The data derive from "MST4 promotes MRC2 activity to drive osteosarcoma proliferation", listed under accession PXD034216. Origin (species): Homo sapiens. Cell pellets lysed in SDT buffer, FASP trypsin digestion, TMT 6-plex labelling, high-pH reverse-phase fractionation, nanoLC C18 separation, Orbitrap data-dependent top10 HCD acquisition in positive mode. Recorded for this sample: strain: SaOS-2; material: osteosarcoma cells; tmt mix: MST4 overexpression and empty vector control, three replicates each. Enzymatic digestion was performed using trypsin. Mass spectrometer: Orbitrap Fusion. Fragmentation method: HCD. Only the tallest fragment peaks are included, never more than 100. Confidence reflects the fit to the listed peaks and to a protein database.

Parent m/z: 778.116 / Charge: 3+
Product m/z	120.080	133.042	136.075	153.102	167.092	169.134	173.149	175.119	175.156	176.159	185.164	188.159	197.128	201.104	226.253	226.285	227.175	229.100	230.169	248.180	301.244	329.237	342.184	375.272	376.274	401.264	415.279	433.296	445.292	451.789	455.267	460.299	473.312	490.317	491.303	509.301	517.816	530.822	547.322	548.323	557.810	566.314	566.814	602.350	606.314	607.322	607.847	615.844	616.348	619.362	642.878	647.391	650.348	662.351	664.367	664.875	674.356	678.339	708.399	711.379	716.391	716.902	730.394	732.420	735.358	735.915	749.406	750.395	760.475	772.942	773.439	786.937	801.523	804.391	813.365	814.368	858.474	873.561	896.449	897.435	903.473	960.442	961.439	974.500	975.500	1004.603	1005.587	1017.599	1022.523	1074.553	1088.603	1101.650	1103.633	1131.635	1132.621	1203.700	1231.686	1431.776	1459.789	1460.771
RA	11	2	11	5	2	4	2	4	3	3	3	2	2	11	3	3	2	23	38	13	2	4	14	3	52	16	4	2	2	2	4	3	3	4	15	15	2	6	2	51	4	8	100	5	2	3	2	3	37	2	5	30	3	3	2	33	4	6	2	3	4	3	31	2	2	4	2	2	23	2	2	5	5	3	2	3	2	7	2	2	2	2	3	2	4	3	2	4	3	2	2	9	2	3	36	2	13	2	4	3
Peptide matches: {"[+229.1629]-VK[+229.1629]DTDDVPMILVGN[+0.9840]K[+229.1629]": "99%"}
PTMs: a TMT 6/10/11-plex tag on the N-terminus, a TMT 6/10/11-plex tag on K2, deamidation on N14 and a TMT 6/10/11-plex tag on K15; Formula: C95[13C]12H181N20[15N]3O31S; Calculated mass: 2331.3328 Da; Explained intensity: 74%; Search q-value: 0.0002; Neutral mass: 2331.326 Da; Residues whose order the peaks leave open: K2-D3
Assignments: 169.134 = int VP-28, 197.128 = int VP, 201.104 = int PM-28, 227.175 = int IL, 229.100 = int PM, 230.169 = tag ion, 301.244 = a1, 329.237 = b1, 342.184 = int PMI, 376.274 = y1, 401.264 = b3^2, 451.789 = b4^2, 455.267 = int PMIL, 491.303 = y2, 509.301 = b5^2, 548.323 = y3, 557.810 = b6-18^2, 566.814 = b6^2, 616.348 = b7^2, 647.391 = y4, 664.875 = b8^2, 730.394 = b9^2, 760.475 = y5, 786.937 = b10^2, 801.523 = b3, 873.561 = y6, 1004.603 = y7, 1017.599 = b5, 1101.650 = y8, 1132.621 = b6, 1203.700 = a7, 1231.686 = b7, 1459.789 = b9